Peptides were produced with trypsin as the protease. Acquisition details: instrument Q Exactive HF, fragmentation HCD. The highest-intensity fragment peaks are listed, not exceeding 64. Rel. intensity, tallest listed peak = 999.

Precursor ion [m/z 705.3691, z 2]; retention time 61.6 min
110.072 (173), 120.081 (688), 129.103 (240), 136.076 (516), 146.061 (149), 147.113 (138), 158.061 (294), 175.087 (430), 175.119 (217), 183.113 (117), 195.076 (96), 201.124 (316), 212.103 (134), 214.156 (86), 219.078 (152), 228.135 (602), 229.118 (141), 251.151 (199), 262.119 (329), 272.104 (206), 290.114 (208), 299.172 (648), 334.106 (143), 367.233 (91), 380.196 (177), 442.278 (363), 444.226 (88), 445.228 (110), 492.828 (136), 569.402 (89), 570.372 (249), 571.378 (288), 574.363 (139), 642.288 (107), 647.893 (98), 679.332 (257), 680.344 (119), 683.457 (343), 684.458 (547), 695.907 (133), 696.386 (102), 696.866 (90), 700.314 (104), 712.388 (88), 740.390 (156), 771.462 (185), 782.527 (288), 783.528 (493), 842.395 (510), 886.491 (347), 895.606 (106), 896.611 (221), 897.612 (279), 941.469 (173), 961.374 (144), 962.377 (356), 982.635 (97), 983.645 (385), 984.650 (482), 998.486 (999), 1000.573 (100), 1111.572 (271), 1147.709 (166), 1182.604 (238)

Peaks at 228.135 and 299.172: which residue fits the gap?
A gap of 71.037 fits alanine (A), residue mass 71.037.

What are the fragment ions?
H immonium 110.072
F immonium 120.081
Y immonium 136.076
y1 175.119
b2 228.135
b3 299.172
y5 679.332
y6 842.395
y7 941.469
y8 998.486
y9 1111.572
y10 1182.604

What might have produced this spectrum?
LNALGVYGHYFR [secure]

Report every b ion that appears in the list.
b2 and b3.

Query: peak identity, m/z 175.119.
The identity of the m/z 175.119 peak is y1: the last residue (R), charge 1+.

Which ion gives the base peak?
The peak at m/z 998.486 is assigned to y8, which represents the last 8 residues (GVYGHYFR), charge 1+.

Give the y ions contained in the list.
y1, y5, y6, y7, y8, y9 and y10.